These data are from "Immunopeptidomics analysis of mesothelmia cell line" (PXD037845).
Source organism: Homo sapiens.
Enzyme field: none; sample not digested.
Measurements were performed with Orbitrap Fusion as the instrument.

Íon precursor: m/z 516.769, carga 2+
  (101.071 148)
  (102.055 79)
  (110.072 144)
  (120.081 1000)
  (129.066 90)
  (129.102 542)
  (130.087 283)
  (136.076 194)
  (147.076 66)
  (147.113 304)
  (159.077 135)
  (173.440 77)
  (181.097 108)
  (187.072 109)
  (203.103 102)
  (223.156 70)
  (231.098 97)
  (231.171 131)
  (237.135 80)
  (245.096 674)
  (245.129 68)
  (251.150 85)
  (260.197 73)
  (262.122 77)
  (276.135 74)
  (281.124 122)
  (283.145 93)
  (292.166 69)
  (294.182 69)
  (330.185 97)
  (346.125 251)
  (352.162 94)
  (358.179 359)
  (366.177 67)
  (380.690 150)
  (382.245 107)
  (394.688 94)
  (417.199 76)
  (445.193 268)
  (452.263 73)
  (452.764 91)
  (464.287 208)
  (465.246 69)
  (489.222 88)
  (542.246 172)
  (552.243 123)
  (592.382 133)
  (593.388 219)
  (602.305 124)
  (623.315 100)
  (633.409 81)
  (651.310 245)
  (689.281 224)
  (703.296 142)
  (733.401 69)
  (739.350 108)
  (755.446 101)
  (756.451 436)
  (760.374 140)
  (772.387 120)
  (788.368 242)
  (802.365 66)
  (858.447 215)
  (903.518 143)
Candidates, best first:
1. TEDVPM[+15.9949]ILV (highly likely, 90%)
Theoretical neutral mass: 1031.5209 Da
Intensity explained: 14%
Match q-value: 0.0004
Protein: Ras-related protein Rap-1A (RAP1A, P62834)
Position in protein: 106-114
Organism: Homo sapiens
Ion assignments:
445.19	b4
346.13	b3
689.28	b6
542.25	b5
231.17	y2
203.10	a2
231.10	b2
102.06	Imm-E
417.20	a4
802.37	b7
Probably mixed in: GEIDHVHIL, 2+, precursor 516.78. Ions: b2 187.07, y3 382.25, b5 552.24, b6 651.31, y6 733.40, b7 788.37